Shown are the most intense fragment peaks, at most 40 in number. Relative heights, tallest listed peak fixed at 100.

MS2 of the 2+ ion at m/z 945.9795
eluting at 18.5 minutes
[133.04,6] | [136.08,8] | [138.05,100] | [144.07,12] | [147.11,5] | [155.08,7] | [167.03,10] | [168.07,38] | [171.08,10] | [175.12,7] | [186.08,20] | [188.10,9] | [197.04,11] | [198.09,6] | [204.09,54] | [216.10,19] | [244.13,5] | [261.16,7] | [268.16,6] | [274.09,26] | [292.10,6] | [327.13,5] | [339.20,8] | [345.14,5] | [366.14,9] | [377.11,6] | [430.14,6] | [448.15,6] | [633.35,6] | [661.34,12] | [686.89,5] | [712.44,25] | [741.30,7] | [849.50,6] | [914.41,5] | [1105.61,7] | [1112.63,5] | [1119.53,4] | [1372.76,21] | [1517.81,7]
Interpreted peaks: 712.44 is y6; 1372.76 is y13; 216.10 is b2; 188.10 is a2; 339.20 is internal PLQ; 261.16 is y2; 1105.61 is y10; 268.16 is internal PGL; 198.09 is b2-H2O; 448.15 is b4; 849.50 is y7; 430.14 is b4-H2O; 327.13 is b3-H2O; 147.11 is y1; 914.41 is b10; 345.14 is b3; 686.89 is y13²⁺; 244.13 is y2-NH3
Best hit: NTECAPGLGAQHPLQLNK
Reliability: 99%
Alternative assignments: n/a
Modified residues: none
Theoretical neutral mass: 1889.9418 Da
Explained intensity: 29%
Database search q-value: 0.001
Protein match: Tumor necrosis factor receptor superfamily member 11A (TNFRSF11A, Q9Y6Q6)
Position in protein: 130-147
Observed mass: 1889.944 Da

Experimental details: Organism(s): Homo sapiens. Protein digestion was performed with trypsin. MS2 spectra: HCD, acquired on Q Exactive.